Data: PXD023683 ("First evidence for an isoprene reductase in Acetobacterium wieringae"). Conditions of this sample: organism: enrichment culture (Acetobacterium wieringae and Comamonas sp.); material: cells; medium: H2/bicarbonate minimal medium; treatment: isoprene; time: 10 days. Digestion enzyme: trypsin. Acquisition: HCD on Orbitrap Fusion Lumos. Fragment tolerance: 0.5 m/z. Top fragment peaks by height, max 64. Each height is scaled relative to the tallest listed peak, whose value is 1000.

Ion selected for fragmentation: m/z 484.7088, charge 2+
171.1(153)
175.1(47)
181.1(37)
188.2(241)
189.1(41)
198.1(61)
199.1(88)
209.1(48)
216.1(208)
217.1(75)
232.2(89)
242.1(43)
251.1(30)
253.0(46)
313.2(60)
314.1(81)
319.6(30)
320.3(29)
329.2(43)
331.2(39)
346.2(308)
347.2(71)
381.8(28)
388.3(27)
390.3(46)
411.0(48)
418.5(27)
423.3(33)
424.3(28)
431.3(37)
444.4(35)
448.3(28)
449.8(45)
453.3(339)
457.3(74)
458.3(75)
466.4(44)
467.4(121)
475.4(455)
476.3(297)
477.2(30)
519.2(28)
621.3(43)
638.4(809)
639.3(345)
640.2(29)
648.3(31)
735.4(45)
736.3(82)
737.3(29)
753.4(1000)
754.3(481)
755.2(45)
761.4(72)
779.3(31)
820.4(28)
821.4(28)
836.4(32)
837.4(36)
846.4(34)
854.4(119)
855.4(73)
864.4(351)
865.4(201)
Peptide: NTDYENGR, confident, 99%
Modified residues: none | Chemical formula: C38H57N13O17 | Mass error: +3.6 ppm | Intensity explained: 64% | Bonds covered: 7 of 7 | Residues the ladder does not order: none
Assigned peaks:
mz,ion
175.1,y1
188.2,a2
198.1,b2-H2O
199.1,b2-NH3
216.1,b2
232.2,y2
313.2,b3-H2O
314.1,b3-NH3
329.2,y3-NH3
331.2,b3
346.2,y3
457.3,y4-H2O
458.3,y4-NH3
475.4,y4
621.3,y5-NH3
638.4,y5
639.3,y5+i
735.4,y6-H2O
736.3,y6-NH3
753.4,y6
754.3,y6+i
836.4,y7-H2O
837.4,y7-NH3
854.4,y7
855.4,y7+i